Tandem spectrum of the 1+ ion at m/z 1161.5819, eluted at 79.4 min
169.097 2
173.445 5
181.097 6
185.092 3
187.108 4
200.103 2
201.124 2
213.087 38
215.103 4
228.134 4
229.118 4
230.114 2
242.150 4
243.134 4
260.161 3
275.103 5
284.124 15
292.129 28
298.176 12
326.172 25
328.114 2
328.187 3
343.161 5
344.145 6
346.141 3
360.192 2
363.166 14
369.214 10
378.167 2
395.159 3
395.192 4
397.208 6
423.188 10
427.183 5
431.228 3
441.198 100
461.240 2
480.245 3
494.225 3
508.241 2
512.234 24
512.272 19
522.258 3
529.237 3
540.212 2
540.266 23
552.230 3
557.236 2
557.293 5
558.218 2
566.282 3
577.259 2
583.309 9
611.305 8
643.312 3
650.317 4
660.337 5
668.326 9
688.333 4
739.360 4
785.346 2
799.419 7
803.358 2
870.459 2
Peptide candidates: {"YQAPDIDVQL": 0.90}
Modifications: none
Molecular formula: C52H80N12O18
Monoisotopic mass: 1160.5714 Da
Error: +2.8 ppm
Explained intensity: 15%
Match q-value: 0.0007
Protein's organism: Homo sapiens
Assigned peaks:
169.097 2 unknown
173.445 5 unknown
181.097 6 unknown
185.092 3 unknown
187.108 4 unknown
200.103 2 unknown
201.124 2 unknown
213.087 38 unknown
215.103 4 unknown
228.134 4 unknown
229.118 4 unknown
230.114 2 unknown
242.150 4 y2-H2O
243.134 4 unknown
260.161 3 y2
275.103 5 unknown
284.124 15 unknown
292.129 28 b2
298.176 12 unknown
326.172 25 unknown
328.114 2 unknown
328.187 3 unknown
343.161 5 unknown
344.145 6 unknown
346.141 3 unknown
360.192 2 unknown
363.166 14 b3
369.214 10 unknown
378.167 2 unknown
395.159 3 unknown
395.192 4 unknown
397.208 6 unknown
423.188 10 unknown
427.183 5 unknown
431.228 3 unknown
441.198 100 unknown
461.240 2 unknown
480.245 3 unknown
494.225 3 unknown
508.241 2 unknown
512.234 24 unknown
512.272 19 unknown
522.258 3 unknown
529.237 3 unknown
540.212 2 unknown
540.266 23 unknown
552.230 3 unknown
557.236 2 b5-H2O
557.293 5 unknown
558.218 2 b5-NH3
566.282 3 unknown
577.259 2 unknown
583.309 9 unknown
611.305 8 unknown
643.312 3 unknown
650.317 4 unknown
660.337 5 a6
668.326 9 unknown
688.333 4 b6
739.360 4 unknown
785.346 2 b7-H2O
799.419 7 y7
803.358 2 b7
870.459 2 y8

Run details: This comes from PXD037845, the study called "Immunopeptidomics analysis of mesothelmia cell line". Derived from Homo sapiens. The peptides under study were measured in the absence of a protease digestion step. These spectra were measured on Orbitrap Fusion.